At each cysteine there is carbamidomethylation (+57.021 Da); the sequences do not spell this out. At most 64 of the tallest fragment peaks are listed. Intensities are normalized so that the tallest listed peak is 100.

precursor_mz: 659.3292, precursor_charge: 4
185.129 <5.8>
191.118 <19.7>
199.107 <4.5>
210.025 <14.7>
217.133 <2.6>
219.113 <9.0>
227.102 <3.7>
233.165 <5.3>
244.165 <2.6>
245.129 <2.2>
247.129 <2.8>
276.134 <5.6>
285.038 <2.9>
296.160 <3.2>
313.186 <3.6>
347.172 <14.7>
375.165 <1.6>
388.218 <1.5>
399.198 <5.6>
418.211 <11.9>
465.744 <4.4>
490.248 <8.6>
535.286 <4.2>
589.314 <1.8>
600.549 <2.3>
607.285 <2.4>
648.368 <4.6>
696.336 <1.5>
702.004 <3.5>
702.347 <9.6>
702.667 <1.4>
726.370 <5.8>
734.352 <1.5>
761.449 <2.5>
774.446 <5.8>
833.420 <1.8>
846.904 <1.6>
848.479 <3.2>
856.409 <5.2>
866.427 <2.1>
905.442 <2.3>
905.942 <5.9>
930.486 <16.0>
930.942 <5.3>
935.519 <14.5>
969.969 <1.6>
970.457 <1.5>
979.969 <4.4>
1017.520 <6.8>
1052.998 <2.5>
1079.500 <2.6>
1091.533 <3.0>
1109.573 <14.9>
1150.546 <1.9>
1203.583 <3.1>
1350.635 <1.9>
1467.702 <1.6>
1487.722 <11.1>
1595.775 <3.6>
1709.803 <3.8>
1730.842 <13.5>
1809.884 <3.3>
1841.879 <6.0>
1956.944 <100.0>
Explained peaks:
y2 +VE 247.129
y4 +KD 490.248
y5 +V 589.314
y6 +H 726.370
y9 +SHE 1079.500
y10 +A 1150.546
y13 +HSL 1487.722
y16 +GSV 1730.842
y18 +PE 1956.944
y19+++ +F 702.004
b2 +AF 219.113
b3 +Q 347.172
b4 +A 418.211
y17-H2O 1841.879
y18-H2O++ 969.969
y18-NH3++ 970.457
b14-NH3 1467.702
a2 191.118
internal AI 185.129
internal PE-CO 199.107
internal FP-CO 217.133
internal PE 227.102
internal FP 245.129
internal FQ 276.134
internal QAI 313.186
internal PEGSVH 607.285
Call: AFQAIFPEGSVHSLASHEHVKDVE (99%)
Molecular formula: C118H176N32O37
Precursor mass error: +0.1 ppm
Share of listed intensity explained: 58%
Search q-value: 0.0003
Protein: Protein-serine/threonine kinase (SMACR_01802, A0A8S9A082)
Position in protein: 40-63
Protein's organism: Sordaria macrospora
Precursor neutral mass: 2633.288 Da

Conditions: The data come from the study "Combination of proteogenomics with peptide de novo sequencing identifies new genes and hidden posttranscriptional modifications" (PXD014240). Biological source: Sordaria macrospora. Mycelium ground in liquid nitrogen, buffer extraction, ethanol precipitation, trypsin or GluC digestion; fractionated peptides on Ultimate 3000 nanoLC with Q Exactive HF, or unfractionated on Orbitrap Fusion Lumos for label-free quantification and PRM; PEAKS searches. The sample: strain: R19027 (wild type); genotype: wild type; genome: PRJNA391581; material: mycelium; time: 7 days; medium: BMM liquid medium; method: trypsin digestion, pH 8. Protein digestion was performed with trypsin.